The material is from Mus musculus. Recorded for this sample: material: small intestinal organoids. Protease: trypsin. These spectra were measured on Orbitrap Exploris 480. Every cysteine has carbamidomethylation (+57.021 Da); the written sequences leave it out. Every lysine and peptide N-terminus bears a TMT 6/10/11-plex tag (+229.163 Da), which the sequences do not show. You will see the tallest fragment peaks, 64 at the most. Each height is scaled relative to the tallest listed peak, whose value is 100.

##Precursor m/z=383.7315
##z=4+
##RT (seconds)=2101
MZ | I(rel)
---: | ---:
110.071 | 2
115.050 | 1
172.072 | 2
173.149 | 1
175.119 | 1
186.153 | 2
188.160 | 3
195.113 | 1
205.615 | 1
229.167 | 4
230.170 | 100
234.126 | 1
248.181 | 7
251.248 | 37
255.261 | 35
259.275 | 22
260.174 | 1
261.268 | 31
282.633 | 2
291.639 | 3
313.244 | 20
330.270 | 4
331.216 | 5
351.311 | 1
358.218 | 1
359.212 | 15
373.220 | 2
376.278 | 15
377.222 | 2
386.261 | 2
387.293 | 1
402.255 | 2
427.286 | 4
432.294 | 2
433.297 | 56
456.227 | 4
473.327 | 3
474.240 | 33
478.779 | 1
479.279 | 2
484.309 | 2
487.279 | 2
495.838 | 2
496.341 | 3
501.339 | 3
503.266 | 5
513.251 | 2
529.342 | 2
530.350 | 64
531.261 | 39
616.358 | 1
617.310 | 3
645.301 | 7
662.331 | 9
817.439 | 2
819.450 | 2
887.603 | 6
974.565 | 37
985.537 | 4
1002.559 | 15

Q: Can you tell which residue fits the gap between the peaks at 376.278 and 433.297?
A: The gap is 57.019, which matches glycine (G), residue mass 57.021.

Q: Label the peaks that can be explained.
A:
376.28: y1 +K
433.30: y2 +G
530.35: y3 +P
887.60: y4 +K
359.21: b1 +E
474.24: b2 +D
531.26: b3 +G
645.30: b4 +N
1002.56: b5 +K
456.23: b2-H2O
513.25: b3-H2O
985.54: b5-NH3
331.22: a1
503.27: a3
617.31: a4
974.57: a5
172.07: internal GN
230.17: tag ion

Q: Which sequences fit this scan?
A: EDGNKPGK
Probability: 0.99

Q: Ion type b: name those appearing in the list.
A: b1, b2, b3, b4 and b5.

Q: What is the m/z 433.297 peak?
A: m/z 433.297 is due to y2, that is, the last 2 residues (GK), charge 1+.

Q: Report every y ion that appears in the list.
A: y1, y2, y3 and y4.

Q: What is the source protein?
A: Immunoglobulin G-binding protein A (spa, P38507, Staphylococcus aureus), residues 337 to 344.